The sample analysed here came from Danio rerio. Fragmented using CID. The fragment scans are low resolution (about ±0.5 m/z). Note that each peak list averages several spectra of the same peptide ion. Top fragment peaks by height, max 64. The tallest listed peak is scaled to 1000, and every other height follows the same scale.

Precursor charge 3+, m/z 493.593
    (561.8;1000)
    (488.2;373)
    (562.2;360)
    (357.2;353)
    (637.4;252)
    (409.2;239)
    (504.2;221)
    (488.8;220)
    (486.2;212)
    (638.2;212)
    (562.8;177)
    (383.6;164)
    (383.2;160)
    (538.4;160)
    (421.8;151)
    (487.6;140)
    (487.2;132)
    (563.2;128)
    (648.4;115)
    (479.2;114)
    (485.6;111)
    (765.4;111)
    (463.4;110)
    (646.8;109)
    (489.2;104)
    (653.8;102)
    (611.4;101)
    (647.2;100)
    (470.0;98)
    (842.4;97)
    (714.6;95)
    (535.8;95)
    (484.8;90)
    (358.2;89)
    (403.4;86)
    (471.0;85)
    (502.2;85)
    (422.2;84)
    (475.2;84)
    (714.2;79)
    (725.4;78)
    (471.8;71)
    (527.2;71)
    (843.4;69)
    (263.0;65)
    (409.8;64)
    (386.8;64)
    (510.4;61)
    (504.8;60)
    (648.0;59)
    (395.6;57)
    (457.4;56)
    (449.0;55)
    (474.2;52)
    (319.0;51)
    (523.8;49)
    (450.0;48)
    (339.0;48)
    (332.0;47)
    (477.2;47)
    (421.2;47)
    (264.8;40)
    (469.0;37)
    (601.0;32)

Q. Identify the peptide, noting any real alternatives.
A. DAAVFPIQVEFSR
Posterior probability: 0.99
Competing matches: none

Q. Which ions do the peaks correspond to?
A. y3 409.2, y4 538.4, y5 637.4, y6 765.4, y6²⁺ 383.2, y8²⁺ 488.2, y9²⁺ 561.8, y10²⁺ 611.4, y11²⁺ 646.8, b4 357.2, b5 504.2, b8 842.4, b8²⁺ 421.8, b10²⁺ 535.8, b5-H2O 486.2, b4 isotope 358.2

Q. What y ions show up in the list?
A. y3, y4, y5, y6, y8, y9, y10 and y11.

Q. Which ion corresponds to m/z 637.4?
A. Peak at m/z 637.4, assigned y5: the last 5 residues (VEFSR), charge 1+.

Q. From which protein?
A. Hypoxia up-regulated protein 1 (hyou1, Q7ZUW2), residues 429 to 441.

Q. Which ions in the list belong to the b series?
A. b4, b5, b8 and b10.